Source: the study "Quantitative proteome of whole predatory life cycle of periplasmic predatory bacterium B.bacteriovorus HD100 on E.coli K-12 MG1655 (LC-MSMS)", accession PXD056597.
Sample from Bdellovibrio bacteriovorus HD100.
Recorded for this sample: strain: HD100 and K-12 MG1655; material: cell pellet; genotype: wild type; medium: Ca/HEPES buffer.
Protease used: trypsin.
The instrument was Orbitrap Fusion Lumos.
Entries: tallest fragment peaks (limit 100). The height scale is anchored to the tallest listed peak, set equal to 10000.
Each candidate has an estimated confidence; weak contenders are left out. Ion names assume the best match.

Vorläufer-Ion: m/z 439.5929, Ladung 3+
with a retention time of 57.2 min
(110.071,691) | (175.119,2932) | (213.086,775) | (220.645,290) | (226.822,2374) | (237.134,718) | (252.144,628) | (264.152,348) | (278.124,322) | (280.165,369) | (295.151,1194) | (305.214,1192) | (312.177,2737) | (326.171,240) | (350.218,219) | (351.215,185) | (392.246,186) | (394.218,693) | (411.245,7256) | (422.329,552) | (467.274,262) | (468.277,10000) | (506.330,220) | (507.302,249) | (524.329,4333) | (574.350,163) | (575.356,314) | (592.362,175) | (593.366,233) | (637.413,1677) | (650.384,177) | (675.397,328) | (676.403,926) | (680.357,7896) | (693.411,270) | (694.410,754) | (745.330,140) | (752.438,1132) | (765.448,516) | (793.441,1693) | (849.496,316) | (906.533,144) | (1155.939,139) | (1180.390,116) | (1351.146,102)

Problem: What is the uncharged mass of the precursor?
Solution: (m/z − 1.00728) × 3 = 1315.757 Da.

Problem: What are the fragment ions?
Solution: 175.119 y1 +R; 312.177 y2 +H; 411.245 y3 +V; 524.329 y4 +I; 637.413 y5 +L; 752.438 y6 +D; 849.496 y7 +P; 468.277 b1 +[+304.2071]-Y; 680.357 b3 +PD; 793.441 b4 +L; 295.151 y2-NH3; 394.218 y3-NH3; 507.302 y4-NH3; 765.448 a4; 213.086 PD internal; 237.134 VH internal; 326.171 PDL internal; 350.218 IVH internal; 110.071 immonium H; 305.214 intact tag

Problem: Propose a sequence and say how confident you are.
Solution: [+304.2071]-YPDLIVHR (0.99)

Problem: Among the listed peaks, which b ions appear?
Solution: b1, b3 and b4.

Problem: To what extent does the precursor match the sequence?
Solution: The error is -0.3 ppm, given a calculated m/z of 439.5930.

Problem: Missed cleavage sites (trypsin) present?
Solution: None were missed.